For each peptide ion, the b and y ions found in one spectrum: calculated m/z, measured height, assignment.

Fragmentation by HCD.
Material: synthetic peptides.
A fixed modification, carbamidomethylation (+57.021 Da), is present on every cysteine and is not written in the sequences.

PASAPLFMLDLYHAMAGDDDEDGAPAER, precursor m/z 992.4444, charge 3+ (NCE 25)
[169.097, 367] [b2]
[175.119, 92] [y1]
[256.129, 316] [b3]
[327.166, 665] [b4]
[472.251, 226] [y4]
[600.310, 193] [y6]
[684.372, 72] [b7]
[715.337, 61] [y7]
[728.868, 67] [b13^2]
[764.387, 174] [b14^2]
[815.412, 50] [b8]
[828.831, 136] [y16^2]
[829.907, 69] [b15^2]
[844.380, 120] [y8]
[865.426, 101] [b16^2]
[910.363, 74] [y17^2]
[959.406, 103] [y9]
[1066.477, 85] [b20^2]
[1080.961, 118] [y20^2]
[1146.481, 163] [y21^2]
[1220.015, 194] [y22^2]
[1246.482, 151] [y12]
[1317.519, 132] [y13]
[1325.083, 999] [y24^2]
[1360.602, 112] [y25^2]
[1404.118, 350] [y26^2]
[1439.637, 112] [y27^2]
[1448.559, 104] [y14]

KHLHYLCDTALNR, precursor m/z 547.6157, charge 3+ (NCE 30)
[175.119, 140] [y1]
[201.627, 10] [y3^2]
[237.145, 11] [y4^2]
[258.656, 41] [b4^2]
[266.161, 100] [b2]
[287.669, 24] [y5^2]
[289.162, 140] [y2]
[340.187, 293] [b5^2]
[379.245, 128] [b3]
[396.729, 464] [b6^2]
[402.246, 409] [y3]
[425.198, 135] [y7^2]
[473.283, 599] [y4]
[476.745, 186] [b7^2]
[481.740, 53] [y8^2]
[516.304, 197] [b4]
[534.258, 221] [b8^2]
[563.271, 43] [y9^2]
[574.331, 734] [y5]
[584.782, 96] [b9^2]
[620.301, 81] [b10^2]
[631.801, 422] [y10^2]
[676.843, 15] [b11^2]
[679.367, 170] [b5]
[688.343, 206] [y11^2]
[689.358, 812] [y6]
[733.864, 12] [b12^2]
[756.872, 487] [y12^2]
[792.452, 118] [b6]
[849.388, 999] [y7]
[952.482, 27] [b7]
[962.472, 284] [y8]
[1067.509, 33] [b8]
[1125.536, 217] [y9]
[1262.595, 102] [y10]

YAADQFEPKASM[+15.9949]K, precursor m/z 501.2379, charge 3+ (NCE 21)
[147.113, 10] [y1]
[235.108, 231] [b2]
[306.145, 24] [b3]
[339.186, 33] [y6^2]
[381.180, 4] [y3]
[403.707, 7] [y7^2]
[421.172, 10] [b4]
[452.217, 6] [y4]
[477.242, 25] [y8^2]
[541.271, 46] [y9^2]
[549.230, 6] [b5]
[598.784, 127] [y10^2]
[634.303, 999] [y11^2]
[669.822, 348] [y12^2]
[677.365, 31] [y6]
[696.299, 7] [b6]
[806.408, 7] [y7]
[825.341, 7] [b7]
[953.476, 7] [y8]

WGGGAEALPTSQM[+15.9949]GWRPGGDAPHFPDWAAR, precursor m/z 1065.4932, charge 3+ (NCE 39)
[175.119, 272] [y1]
[244.108, 61] [b2]
[246.156, 31] [y2]
[301.130, 32] [b3]
[317.193, 59] [y3]
[358.151, 45] [b4]
[429.188, 42] [b5]
[500.243, 26] [y8^2]
[503.272, 999] [y4]
[548.770, 12] [y9^2]
[558.231, 43] [b6]
[618.299, 26] [y5]
[629.268, 49] [b7]
[670.313, 11] [y12^2]
[715.352, 255] [y6]
[742.352, 28] [b8]
[747.350, 13] [y14^2]
[825.400, 24] [y15^2]
[851.394, 19] [b16^2]
[862.421, 74] [y7]
[946.951, 34] [y17^2]
[999.480, 22] [y8]
[1096.532, 150] [y9]
[1167.569, 340] [y10]
[1178.537, 31] [y21^2]
[1227.064, 25] [y22^2]
[1493.692, 99] [y14]

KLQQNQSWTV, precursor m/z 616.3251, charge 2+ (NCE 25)
[118.086, 74] [y1]
[219.134, 999] [y2]
[242.186, 43] [b2]
[306.677, 3] [b5^2]
[370.245, 93] [b3]
[370.706, 32] [b6^2]
[405.213, 162] [y3]
[414.222, 92] [b7^2]
[492.245, 30] [y4]
[507.262, 114] [b8^2]
[557.786, 466] [b9^2]
[612.346, 41] [b5]
[620.304, 17] [y5]
[734.347, 15] [y6]
[740.405, 147] [b6]
[827.437, 284] [b7]
[862.405, 22] [y7]
[990.464, 15] [y8]
[1013.516, 488] [b8]
[1114.564, 54] [b9]

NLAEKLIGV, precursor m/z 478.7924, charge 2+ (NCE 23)
[118.086, 57] [y1]
[175.108, 198] [y2]
[228.134, 440] [b2]
[288.192, 27] [y3]
[299.171, 94] [b3]
[391.742, 3] [b7^2]
[401.276, 10] [y4]
[420.253, 15] [b8^2]
[421.771, 109] [y8^2]
[428.214, 23] [b4]
[529.371, 60] [y5]
[658.413, 241] [y6]
[669.393, 83] [b6]
[729.451, 999] [y7]
[782.477, 157] [b7]
[839.499, 50] [b8]

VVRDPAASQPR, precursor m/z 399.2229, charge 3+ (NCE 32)
[136.589, 17] [y2^2]
[175.119, 147] [y1]
[199.144, 30] [b2]
[235.640, 418] [b4^2]
[244.135, 13] [y4^2]
[272.172, 462] [y2]
[284.166, 122] [b5^2]
[319.685, 41] [b6^2]
[355.245, 60] [b3]
[363.698, 12] [y7^2]
[400.230, 142] [y3]
[470.272, 529] [b4]
[487.262, 801] [y4]
[499.262, 167] [y9^2]
[548.797, 330] [y10^2]
[558.299, 999] [y5]
[567.325, 370] [b5]
[629.337, 102] [y6]
[638.362, 453] [b6]
[709.399, 136] [b7]
[726.389, 141] [y7]
[796.431, 35] [b8]
[841.416, 20] [y8]

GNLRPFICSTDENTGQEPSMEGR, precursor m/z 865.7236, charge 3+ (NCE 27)
[175.119, 53] [y1]
[232.140, 170] [y2]
[338.658, 145] [y6^2]
[361.183, 103] [y3]
[399.735, 16] [b7^2]
[441.257, 182] [b4]
[479.750, 47] [b8^2]
[492.223, 44] [y4]
[523.266, 21] [b9^2]
[546.243, 14] [y10^2]
[579.255, 59] [y5]
[631.303, 23] [b11^2]
[676.308, 999] [y6]
[685.378, 75] [b6]
[695.825, 67] [b12^2]
[752.846, 40] [b13^2]
[798.462, 265] [b7]
[803.370, 126] [b14^2]
[805.351, 324] [y7]
[831.881, 35] [b15^2]
[895.910, 33] [b16^2]
[933.409, 111] [y8]
[958.493, 136] [b8]
[960.431, 72] [b17^2]
[990.431, 405] [y9]
[1045.525, 62] [b9]
[1091.479, 152] [y10]
[1146.572, 78] [b10]
[1205.521, 87] [y11]
[1261.599, 106] [b11]
[1334.564, 33] [y12]
[1390.642, 120] [b12]
[1449.591, 26] [y13]
[1504.685, 70] [b13]
[1605.733, 23] [b14]
[1919.855, 18] [b17]

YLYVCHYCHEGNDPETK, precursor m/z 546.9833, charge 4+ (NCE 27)
[147.113, 54] [y1]
[248.160, 196] [y2]
[277.155, 201] [b2]
[440.218, 22] [b3]
[474.256, 340] [y4]
[513.728, 24] [y9^2]
[549.549, 76] [y13^3]
[582.572, 81] [y14^3]
[589.283, 24] [y5]
[636.926, 999] [y15^3]
[674.621, 271] [y16^3]
[675.275, 246] [y11^2]
[743.804, 68] [y12^2]
[760.347, 71] [y7]
[823.820, 260] [y13^2]
[856.335, 37] [b13^2]
[873.354, 105] [y14^2]
[889.390, 45] [y8]

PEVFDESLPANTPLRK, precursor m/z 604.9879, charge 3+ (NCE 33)
[147.113, 138] [y1]
[227.103, 675] [b2]
[257.179, 30] [y4^2]
[303.214, 37] [y2]
[326.171, 365] [b3]
[364.724, 38] [y6^2]
[400.243, 37] [y7^2]
[448.769, 978] [y8^2]
[473.239, 128] [b4]
[505.311, 54] [y9^2]
[513.351, 407] [y4]
[548.827, 38] [y10^2]
[588.266, 214] [b5]
[614.398, 153] [y5]
[670.862, 120] [y12^2]
[717.309, 139] [b6]
[728.441, 404] [y6]
[744.396, 100] [y13^2]
[793.930, 86] [y14^2]
[799.478, 288] [y7]
[804.341, 220] [b7]
[858.452, 78] [y15^2]
[896.531, 999] [y8]
[917.425, 53] [b8]
[1096.647, 45] [y10]
[1340.717, 43] [y12]

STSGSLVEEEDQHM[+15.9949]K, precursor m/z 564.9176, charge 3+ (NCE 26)
[147.113, 11] [y1]
[189.087, 208] [b2]
[294.148, 34] [y2]
[402.171, 11] [y6^2]
[431.207, 18] [y3]
[531.214, 34] [y8^2]
[533.257, 7] [b6]
[580.748, 77] [y9^2]
[637.290, 53] [y10^2]
[674.293, 26] [y5]
[680.806, 74] [y11^2]
[700.302, 10] [b13^2]
[709.317, 235] [y12^2]
[752.833, 999] [y13^2]
[803.335, 72] [y6]
[803.357, 72] [y14^2]
[932.378, 55] [y7]
[1061.420, 87] [y8]
[1160.489, 37] [y9]

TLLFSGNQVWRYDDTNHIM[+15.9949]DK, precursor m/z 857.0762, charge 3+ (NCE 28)
[147.113, 77] [y1]
[215.139, 844] [b2]
[328.223, 294] [b3]
[409.175, 92] [y3]
[522.259, 40] [y4]
[659.318, 52] [y5]
[712.317, 38] [y11^2]
[773.361, 58] [y6]
[805.357, 84] [y12^2]
[848.410, 85] [b14^2]
[854.891, 42] [y13^2]
[874.409, 117] [y7]
[975.942, 49] [y15^2]
[989.436, 47] [y8]
[1004.453, 282] [y16^2]
[1047.969, 784] [y17^2]
[1081.027, 37] [b18^2]
[1121.503, 999] [y18^2]
[1178.045, 717] [y19^2]

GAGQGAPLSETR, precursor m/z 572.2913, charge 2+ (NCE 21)
[129.066, 33] [b2]
[175.119, 16] [y1]
[186.087, 112] [b3]
[276.167, 116] [y2]
[314.146, 219] [b4]
[351.693, 21] [y6^2]
[371.167, 40] [b5]
[405.209, 27] [y3]
[442.204, 231] [b6]
[479.751, 66] [y9^2]
[492.241, 71] [y4]
[508.262, 276] [y10^2]
[543.781, 22] [y11^2]
[652.341, 25] [b8]
[702.378, 999] [y6]
[773.415, 121] [y7]
[830.437, 473] [y8]
[868.416, 57] [b10]

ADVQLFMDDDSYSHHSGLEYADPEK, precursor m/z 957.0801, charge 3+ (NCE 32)
[147.113, 120] [y1]
[187.071, 102] [b2]
[187.108, 62] [y3^2]
[276.155, 84] [y2]
[286.140, 221] [b3]
[373.208, 999] [y3]
[414.198, 187] [b4]
[488.235, 99] [y4]
[527.282, 117] [b5]
[559.272, 62] [y5]
[623.291, 23] [y11^2]
[674.351, 22] [b6]
[691.820, 25] [y12^2]
[722.336, 104] [y6]
[735.336, 27] [y13^2]
[851.378, 62] [y7]
[860.384, 71] [y15^2]
[917.898, 57] [y16^2]
[964.462, 22] [y8]
[975.411, 56] [y17^2]
[1021.484, 63] [y9]
[1032.925, 83] [y18^2]
[1098.445, 181] [y19^2]
[1108.516, 122] [y10]
[1171.979, 212] [y20^2]
[1228.521, 93] [y21^2]
[1245.575, 111] [y11]
[1292.550, 15] [y22^2]
[1382.634, 46] [y12]
[1469.666, 47] [y13]
[1719.761, 14] [y15]